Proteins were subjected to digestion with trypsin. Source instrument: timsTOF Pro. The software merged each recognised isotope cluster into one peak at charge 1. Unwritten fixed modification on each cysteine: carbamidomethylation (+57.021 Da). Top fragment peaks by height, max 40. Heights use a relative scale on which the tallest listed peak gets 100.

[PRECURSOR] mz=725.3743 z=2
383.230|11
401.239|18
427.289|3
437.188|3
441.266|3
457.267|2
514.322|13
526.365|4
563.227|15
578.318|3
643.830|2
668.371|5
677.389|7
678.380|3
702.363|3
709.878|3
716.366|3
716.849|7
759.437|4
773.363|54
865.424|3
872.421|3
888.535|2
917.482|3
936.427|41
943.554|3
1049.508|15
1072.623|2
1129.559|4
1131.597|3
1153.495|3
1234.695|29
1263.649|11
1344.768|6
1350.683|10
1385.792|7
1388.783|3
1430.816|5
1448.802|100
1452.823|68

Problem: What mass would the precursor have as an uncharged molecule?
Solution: The m/z less the proton mass (1.00728), all multiplied by 2, is 1448.734 Da.

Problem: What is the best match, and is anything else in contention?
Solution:
  VSK[hydroxyisobutyryl]IYPLPHM[Oxidation]Y, 90%

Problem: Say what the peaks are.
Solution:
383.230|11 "b3-H2O"
401.239|18 "b3"
427.289|3 "?"
437.188|3 "?"
441.266|3 "?"
457.267|2 "?"
514.322|13 "b4"
526.365|4 "?"
563.227|15 "y4"
578.318|3 "int SK[hydroxyisobutyryl]IY"
643.830|2 "?"
668.371|5 "?"
677.389|7 "b5"
678.380|3 "?"
702.363|3 "?"
709.878|3 "?"
716.366|3 "precursor-H2O(2+)"
716.849|7 "?"
759.437|4 "?"
773.363|54 "y6"
865.424|3 "?"
872.421|3 "?"
888.535|2 "?"
917.482|3 "?"
936.427|41 "y7"
943.554|3 "?"
1049.508|15 "y8"
1072.623|2 "?"
1129.559|4 "?"
1131.597|3 "?"
1153.495|3 "?"
1234.695|29 "?"
1263.649|11 "y9"
1344.768|6 "?"
1350.683|10 "y10"
1385.792|7 "?"
1388.783|3 "?"
1430.816|5 "?"
1448.802|100 "?"
1452.823|68 "?"

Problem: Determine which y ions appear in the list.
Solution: y4, y6, y7, y8, y9 and y10.

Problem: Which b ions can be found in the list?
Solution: b3, b4 and b5.